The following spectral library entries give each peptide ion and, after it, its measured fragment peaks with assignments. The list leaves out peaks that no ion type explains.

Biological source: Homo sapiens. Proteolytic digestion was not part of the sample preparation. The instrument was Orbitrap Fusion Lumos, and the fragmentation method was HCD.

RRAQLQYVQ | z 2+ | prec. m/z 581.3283
(130.0498,9) y1-NH3
(136.0757,30) imm. Y
(147.0764,38) y1
(246.1448,18) y2
(368.7144,11) b6-NH3^2+
(377.2276,28) b6^2+
(450.2449,12) b7-NH3^2+
(458.7592,56) b7^2+
(494.2957,50) b4-H2O
(495.2800,6) b4-NH3
(499.7789,5) b8-NH3^2+
(508.2936,66) b8^2+
(572.8110,100) parent-NH3^2+
(608.3638,7) b5-NH3
(625.3898,6) b5
(736.4213,36) b6-NH3
(753.4469,5) b6
(899.4859,34) b7-NH3
(916.5113,11) b7
(987.5869,8) a8
(998.5502,20) b8-NH3
(1015.5800,9) b8
Probability: 0.98